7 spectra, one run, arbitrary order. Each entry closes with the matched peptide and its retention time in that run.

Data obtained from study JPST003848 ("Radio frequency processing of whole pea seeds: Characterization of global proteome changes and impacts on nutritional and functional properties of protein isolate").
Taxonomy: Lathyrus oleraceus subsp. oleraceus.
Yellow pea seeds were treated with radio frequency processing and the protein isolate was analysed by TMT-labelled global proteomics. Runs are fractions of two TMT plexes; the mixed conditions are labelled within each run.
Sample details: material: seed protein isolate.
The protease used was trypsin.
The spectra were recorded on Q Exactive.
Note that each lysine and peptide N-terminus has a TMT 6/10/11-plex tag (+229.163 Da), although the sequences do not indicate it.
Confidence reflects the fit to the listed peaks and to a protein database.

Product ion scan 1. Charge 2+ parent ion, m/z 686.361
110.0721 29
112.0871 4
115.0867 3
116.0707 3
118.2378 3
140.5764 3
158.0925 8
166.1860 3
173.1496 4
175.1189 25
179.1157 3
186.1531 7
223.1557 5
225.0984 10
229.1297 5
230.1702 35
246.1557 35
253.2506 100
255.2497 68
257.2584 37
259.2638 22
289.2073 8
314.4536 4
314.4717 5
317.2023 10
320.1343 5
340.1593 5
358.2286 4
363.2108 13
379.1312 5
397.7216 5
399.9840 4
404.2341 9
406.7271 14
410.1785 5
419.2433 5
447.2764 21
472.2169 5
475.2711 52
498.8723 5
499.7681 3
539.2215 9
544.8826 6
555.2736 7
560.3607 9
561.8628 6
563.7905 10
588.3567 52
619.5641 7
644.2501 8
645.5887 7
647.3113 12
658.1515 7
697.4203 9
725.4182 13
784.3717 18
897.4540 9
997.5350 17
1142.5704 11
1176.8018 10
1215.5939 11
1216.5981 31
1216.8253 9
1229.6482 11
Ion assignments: 175.12 [y1 +R]; 246.16 [y2 +A]; 647.31 [y6]; 784.37 [y7 +H]; 897.45 [y8 +I]; 317.20 [b1 +S]; 404.23 [b2 +S]; 475.27 [b3 +A]; 588.36 [b4 +I]; 725.42 [b5 +H]; 363.21 [b5^2+]; 406.73 [b6^2+ +S]; 997.54 [b8 +AN]; 563.79 [b9^2+ +E]; 158.09 [y1-NH3]; 229.13 [y2-NH3]; 472.22 [y4-NH3]; 397.72 [b6-H2O^2+]; 555.27 [b9-NH3^2+]; 289.21 [a1]; 447.28 [a3]; 560.36 [a4]; 697.42 [a5]; 225.10 [int HS]; 410.18 [int HSAN]; 110.07 [imm(H)]; 112.09 [imm(R-NH3)]; 230.17 [cleaved tag]
Candidate peptides:
- SSAIHSANEAR [very high, 99%]
tR = 4.7 min

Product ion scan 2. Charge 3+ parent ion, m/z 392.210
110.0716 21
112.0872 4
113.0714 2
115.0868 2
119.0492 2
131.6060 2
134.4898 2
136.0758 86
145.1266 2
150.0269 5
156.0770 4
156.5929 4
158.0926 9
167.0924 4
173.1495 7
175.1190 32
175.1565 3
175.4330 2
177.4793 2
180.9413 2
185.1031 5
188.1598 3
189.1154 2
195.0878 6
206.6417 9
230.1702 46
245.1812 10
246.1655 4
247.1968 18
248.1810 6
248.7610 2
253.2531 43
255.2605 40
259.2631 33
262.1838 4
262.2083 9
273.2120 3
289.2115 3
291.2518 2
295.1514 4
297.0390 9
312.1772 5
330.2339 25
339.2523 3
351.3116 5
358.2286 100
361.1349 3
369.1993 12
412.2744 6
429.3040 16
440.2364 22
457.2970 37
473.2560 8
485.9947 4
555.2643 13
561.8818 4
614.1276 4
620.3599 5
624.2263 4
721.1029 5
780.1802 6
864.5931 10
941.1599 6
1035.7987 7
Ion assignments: 175.12 [y1 +R]; 312.18 [y2 +H]; 156.59 [y2^2+]; 369.20 [y3 +G]; 185.10 [y3^2+]; 440.24 [y4 +A]; 555.26 [y5 +D]; 358.23 [b1 +Q]; 457.30 [b2 +V]; 620.36 [b3 +Y]; 158.09 [y1-NH3]; 295.15 [y2-NH3]; 330.23 [a1]; 429.30 [a2]; 167.09 [int GH-CO]; 195.09 [int GH]; 110.07 [imm(H)]; 112.09 [imm(R-NH3)]; 136.08 [imm(Y)]; 230.17 [cleaved tag]
Candidate peptides:
- QVYDAGHR [very high, 99%]
tR = 6.8 min

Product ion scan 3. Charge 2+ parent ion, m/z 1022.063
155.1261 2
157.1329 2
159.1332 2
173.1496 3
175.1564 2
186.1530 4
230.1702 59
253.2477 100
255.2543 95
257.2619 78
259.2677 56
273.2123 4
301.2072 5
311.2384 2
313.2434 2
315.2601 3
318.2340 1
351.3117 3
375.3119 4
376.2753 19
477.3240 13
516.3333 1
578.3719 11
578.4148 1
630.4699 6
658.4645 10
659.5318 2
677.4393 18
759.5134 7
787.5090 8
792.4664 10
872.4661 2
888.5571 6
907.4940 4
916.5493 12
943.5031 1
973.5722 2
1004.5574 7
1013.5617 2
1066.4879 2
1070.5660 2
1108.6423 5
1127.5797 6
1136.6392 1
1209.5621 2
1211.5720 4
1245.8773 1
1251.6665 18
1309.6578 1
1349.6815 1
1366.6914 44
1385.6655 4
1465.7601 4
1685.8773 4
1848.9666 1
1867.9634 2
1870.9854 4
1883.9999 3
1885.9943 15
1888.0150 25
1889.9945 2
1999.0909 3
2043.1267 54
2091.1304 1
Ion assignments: 376.28 [y1 +K]; 477.32 [y2 +T]; 578.37 [y3 +T]; 677.44 [y4 +V]; 792.47 [y5 +D]; 907.49 [y6 +D]; 1070.57 [y7 +Y]; 1127.58 [y8 +G]; 1385.67 [y10 +EE]; 301.21 [b1 +A]; 658.46 [b2 +K]; 787.51 [b3 +E]; 916.55 [b4 +E]; 973.57 [b5 +G]; 1136.64 [b6 +Y]; 1251.67 [b7 +D]; 1366.69 [b8 +D]; 1465.76 [b9 +V]; 273.21 [a1]; 630.47 [a2]; 759.51 [a3]; 888.56 [a4]; 1108.64 [a6]; 1013.56 [prec-NH3^2+]; 2043.13 [prec]; 230.17 [cleaved tag]
Candidate peptides:
- AKEEGYDDVTTK [very high, 99%]
tR = 36.2 min

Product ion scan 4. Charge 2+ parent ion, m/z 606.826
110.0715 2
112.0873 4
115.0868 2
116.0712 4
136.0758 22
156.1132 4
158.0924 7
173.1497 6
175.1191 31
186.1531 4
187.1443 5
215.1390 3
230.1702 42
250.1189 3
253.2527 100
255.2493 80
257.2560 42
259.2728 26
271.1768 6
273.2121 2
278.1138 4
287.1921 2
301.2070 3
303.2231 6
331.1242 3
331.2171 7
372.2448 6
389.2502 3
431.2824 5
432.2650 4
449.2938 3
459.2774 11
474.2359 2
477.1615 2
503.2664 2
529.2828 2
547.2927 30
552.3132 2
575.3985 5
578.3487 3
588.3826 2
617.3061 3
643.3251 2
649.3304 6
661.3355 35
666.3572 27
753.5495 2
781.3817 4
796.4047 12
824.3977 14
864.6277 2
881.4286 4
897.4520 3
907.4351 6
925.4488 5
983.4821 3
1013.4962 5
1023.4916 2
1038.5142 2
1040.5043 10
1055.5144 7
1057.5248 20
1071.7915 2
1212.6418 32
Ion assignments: 175.12 [y1 +R]; 389.25 [y3 +TL]; 552.31 [y4 +Y]; 666.36 [y5 +N]; 781.38 [y6 +D]; 331.22 [b1 +T]; 432.27 [b2 +T]; 547.29 [b3 +D]; 661.34 [b4 +N]; 824.40 [b5 +Y]; 925.45 [b6 +T]; 158.09 [y1-NH3]; 271.18 [y2-NH3]; 649.33 [y5-NH3]; 529.28 [b3-H2O]; 643.33 [b4-H2O]; 907.44 [b6-H2O]; 303.22 [a1]; 796.40 [a5]; 897.45 [a6]; 1212.64 [prec]; 331.12 [int TDN]; 112.09 [imm(R-NH3)]; 136.08 [imm(Y)]; 230.17 [cleaved tag]
Candidate peptides:
- TTDNYTLR [very high, 99%]
tR = 30.4 min

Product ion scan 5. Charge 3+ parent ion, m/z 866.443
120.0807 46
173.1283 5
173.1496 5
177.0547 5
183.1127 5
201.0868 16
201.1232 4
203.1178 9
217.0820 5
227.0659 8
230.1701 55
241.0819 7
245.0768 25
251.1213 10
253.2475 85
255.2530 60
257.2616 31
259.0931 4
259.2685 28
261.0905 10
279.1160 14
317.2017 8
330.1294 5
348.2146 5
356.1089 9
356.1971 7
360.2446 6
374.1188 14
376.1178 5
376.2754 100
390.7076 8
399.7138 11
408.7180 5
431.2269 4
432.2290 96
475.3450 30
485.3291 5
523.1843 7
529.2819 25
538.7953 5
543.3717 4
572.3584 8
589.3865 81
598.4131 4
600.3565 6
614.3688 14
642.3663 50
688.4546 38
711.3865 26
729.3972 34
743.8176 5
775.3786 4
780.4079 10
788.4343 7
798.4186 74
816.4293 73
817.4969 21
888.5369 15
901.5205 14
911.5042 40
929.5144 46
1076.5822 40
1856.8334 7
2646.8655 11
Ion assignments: 376.28 [y1 +K]; 475.35 [y2 +V]; 589.39 [y3 +N]; 688.45 [y4 +V]; 817.50 [y5 +E]; 888.54 [y6 +A]; 317.20 [b1 +S]; 432.23 [b2 +D]; 529.28 [b3 +P]; 642.37 [b4 +L]; 729.40 [b5 +S]; 816.43 [b6 +S]; 929.51 [b7 +I]; 1076.58 [b8 +F]; 572.36 [y3-NH3]; 711.39 [b5-H2O]; 798.42 [b6-H2O]; 911.50 [b7-H2O]; 614.37 [a4]; 788.43 [a6]; 901.52 [a7]; 173.13 [int LS-CO]; 183.11 [int LS-H2O]; 201.09 [int EA]; 201.12 [int LS]; 217.08 [int ED-CO]; 227.07 [int ED-H2O]; 241.08 [int EE-H2O]; 245.08 [int ED]; 251.12 [int FM-CO]; 259.09 [int EE]; 261.09 [int ME]; 279.12 [int FM]; 330.13 [int EEA]; 356.11 [int EDE-H2O]; 374.12 [int EDE]; 376.12 [int MED]; 523.18 [int FMED]; 120.08 [imm(F)]; 230.17 [cleaved tag]
Candidate peptides:
- SDPLSSIFMEDEEAEVNVK [very high, 99%]
tR = 79.7 min

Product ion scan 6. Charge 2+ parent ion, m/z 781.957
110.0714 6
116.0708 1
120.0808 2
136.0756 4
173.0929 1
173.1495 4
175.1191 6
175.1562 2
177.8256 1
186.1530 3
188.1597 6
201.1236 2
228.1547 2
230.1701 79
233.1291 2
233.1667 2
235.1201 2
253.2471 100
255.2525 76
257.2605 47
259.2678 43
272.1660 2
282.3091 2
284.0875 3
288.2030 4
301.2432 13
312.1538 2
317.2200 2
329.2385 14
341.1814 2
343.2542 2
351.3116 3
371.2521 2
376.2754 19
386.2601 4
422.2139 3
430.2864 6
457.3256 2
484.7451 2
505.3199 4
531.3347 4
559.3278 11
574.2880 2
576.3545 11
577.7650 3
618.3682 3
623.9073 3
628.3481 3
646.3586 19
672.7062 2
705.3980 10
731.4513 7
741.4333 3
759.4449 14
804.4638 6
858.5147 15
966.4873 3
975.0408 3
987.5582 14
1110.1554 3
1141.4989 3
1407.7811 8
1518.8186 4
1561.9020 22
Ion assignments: 376.28 [y1 +K]; 505.32 [y2 +E]; 576.35 [y3 +A]; 705.40 [y4 +E]; 804.46 [y5 +V]; 329.24 [b1 +V]; 430.29 [b2 +T]; 559.33 [b3 +E]; 646.36 [b4 +S]; 759.44 [b5 +L]; 858.51 [b6 +V]; 987.56 [b7 +E]; 628.35 [b4-H2O]; 741.43 [b5-H2O]; 301.24 [a1]; 531.33 [a3]; 618.37 [a4]; 731.45 [a5]; 230.17 [cleaved tag]
Candidate peptides:
- VTESLVEAEK [very high, 99%]
tR = 49.7 min

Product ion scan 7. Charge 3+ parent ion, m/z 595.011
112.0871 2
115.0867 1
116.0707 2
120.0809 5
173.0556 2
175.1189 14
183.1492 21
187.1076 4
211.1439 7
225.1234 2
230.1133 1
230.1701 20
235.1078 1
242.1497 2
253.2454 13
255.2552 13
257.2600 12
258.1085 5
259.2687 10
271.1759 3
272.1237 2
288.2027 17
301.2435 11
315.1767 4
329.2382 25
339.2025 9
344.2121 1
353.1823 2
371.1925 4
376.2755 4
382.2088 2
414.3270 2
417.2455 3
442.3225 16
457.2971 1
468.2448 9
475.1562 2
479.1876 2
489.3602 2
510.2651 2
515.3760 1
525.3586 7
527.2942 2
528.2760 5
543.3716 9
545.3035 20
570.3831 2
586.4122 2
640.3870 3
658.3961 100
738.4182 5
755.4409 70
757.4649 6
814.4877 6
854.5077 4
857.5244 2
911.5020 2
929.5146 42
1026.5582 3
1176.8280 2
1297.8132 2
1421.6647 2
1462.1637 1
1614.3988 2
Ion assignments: 175.12 [y1 +R]; 288.20 [y2 +L]; 417.25 [y3 +E]; 545.30 [y4 +Q]; 755.44 [y6 +PI]; 854.51 [y7 +V]; 1026.56 [y9 +GD]; 329.24 [b1 +V]; 442.32 [b2 +L]; 543.37 [b3 +T]; 658.40 [b4 +D]; 757.46 [b5 +V]; 814.49 [b6 +G]; 929.51 [b7 +D]; 271.18 [y2-NH3]; 527.29 [y4-H2O]; 528.28 [y4-NH3]; 738.42 [y6-NH3]; 525.36 [b3-H2O]; 640.39 [b4-H2O]; 911.50 [b7-H2O]; 301.24 [a1]; 414.33 [a2]; 515.38 [a3]; 173.06 [int GD]; 183.15 [int PI-CO]; 211.14 [int PI]; 230.11 [int QE-CO]; 242.15 [int IQ]; 258.11 [int QE]; 272.12 [int DVG]; 339.20 [int PIQ]; 353.18 [int IQE-H2O]; 371.19 [int IQE]; 468.24 [int PIQE]; 112.09 [imm(R-NH3)]; 230.17 [cleaved tag]
Candidate peptides:
- VLTDVGDVPIQELR [very high, 99%]
tR = 69.1 min